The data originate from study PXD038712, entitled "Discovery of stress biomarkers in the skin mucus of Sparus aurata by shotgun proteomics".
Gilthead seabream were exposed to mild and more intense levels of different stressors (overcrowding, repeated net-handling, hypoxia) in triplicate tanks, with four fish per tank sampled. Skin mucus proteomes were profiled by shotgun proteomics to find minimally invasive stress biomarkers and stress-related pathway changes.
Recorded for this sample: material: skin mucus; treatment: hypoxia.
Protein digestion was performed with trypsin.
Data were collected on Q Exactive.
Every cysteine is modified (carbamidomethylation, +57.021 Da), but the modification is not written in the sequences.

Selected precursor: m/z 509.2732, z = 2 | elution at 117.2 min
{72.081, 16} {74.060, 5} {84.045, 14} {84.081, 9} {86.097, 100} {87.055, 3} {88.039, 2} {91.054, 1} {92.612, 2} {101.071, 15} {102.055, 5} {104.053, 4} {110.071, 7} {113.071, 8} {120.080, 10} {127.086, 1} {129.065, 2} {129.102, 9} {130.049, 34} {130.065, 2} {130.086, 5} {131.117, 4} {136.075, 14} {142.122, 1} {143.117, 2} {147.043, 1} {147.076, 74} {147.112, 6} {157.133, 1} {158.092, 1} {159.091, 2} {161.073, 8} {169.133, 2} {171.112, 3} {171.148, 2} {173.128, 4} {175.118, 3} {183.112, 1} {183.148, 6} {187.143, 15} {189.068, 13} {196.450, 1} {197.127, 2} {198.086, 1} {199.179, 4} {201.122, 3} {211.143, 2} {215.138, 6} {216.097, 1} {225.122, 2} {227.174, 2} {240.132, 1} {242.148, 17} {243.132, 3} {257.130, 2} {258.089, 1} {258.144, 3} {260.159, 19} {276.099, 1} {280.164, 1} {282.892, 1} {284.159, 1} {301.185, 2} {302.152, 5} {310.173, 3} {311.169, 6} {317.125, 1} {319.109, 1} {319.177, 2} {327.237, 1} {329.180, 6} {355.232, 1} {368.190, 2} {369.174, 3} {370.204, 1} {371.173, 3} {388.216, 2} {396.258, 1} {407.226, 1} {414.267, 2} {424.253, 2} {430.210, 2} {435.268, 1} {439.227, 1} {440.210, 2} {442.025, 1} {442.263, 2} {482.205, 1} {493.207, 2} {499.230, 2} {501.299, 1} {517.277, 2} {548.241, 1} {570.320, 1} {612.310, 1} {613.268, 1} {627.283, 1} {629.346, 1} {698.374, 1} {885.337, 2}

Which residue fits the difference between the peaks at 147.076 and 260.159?
That is a gap of 113.083, so it matches leucine or isoleucine (L/I) (residue mass 113.084).

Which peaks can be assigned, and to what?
[(147.076, "y1 +Q"), (260.159, "y2 +L"), (388.216, "y4 +GA"), (501.299, "y5 +I"), (189.068, "b2 +GM"), (302.152, "b3 +L"), (430.210, "b4 +Q"), (129.065, "y1-H2O"), (130.049, "y1-NH3"), (242.148, "y2-H2O"), (243.132, "y2-NH3"), (370.204, "y4-H2O"), (570.320, "y6-H2O"), (698.374, "y7-H2O"), (499.230, "b5-H2O"), (612.310, "b6-H2O"), (161.073, "a2"), (143.117, "internal IG-CO"), (171.112, "internal IG"), (173.128, "internal SI-CO"), (183.112, "internal SI-H2O"), (198.086, "internal QS-H2O"), (201.122, "internal SI"), (216.097, "internal QS"), (240.132, "internal SIG-H2O"), (258.144, "internal SIG"), (311.169, "internal LQS-H2O"), (329.180, "internal LQS"), (355.232, "internal IGAL"), (442.263, "internal LQSI"), (84.045, "immonium Q-NH3"), (86.097, "immonium L/I"), (101.071, "immonium Q"), (104.053, "immonium M")]

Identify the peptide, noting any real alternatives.
GMLQSIGALQ
Confidence in the match: almost certain